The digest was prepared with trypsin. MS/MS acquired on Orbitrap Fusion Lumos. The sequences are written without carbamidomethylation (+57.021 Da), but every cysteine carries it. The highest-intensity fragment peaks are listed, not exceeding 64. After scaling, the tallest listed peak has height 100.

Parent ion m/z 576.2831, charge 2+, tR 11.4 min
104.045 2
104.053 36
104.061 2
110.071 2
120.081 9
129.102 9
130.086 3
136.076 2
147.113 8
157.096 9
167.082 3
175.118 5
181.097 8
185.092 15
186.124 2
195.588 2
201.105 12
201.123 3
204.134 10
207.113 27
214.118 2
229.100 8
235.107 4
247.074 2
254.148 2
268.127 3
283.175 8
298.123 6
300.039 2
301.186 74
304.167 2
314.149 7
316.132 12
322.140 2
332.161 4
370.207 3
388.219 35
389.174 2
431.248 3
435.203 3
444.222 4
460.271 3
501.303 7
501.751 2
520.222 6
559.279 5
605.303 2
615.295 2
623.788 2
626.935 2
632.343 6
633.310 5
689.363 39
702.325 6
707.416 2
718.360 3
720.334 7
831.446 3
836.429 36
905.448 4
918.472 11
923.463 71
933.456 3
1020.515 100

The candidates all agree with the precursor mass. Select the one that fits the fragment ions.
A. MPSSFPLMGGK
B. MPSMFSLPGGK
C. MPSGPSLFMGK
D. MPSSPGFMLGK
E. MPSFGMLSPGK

E - MPSFGMLSPGK. b and y ion matches: 7 for A, 7 for B, 7 for C, 7 for D and 13 for E.

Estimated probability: 99%
Assignments: 104.053 = imm M; 120.081 = imm F; 129.102 = y1-H2O; 130.086 = y1-NH3; 147.113 = y1; 157.096 = PS-CO internal; 167.082 = PS-H2O internal; 185.092 = PS internal; 186.124 = y2-H2O; 201.105 = a2; 201.123 = LS internal; 204.134 = y2; 207.113 = SF-CO internal; 229.100 = b2; 235.107 = SF internal; 283.175 = y3-H2O; 298.123 = b3-H2O; 301.186 = y3; 314.149 = PSF-H2O internal; 316.132 = b3; 332.161 = PSF internal; 370.207 = y4-H2O; 388.219 = y4; 501.303 = y5; 501.751 = y10-H2O²⁺; 520.222 = b5; 632.343 = y6; 633.310 = PSFGML internal; 689.363 = y7; 836.429 = y8; 905.448 = y9-H2O; 923.463 = y9; 1020.515 = y10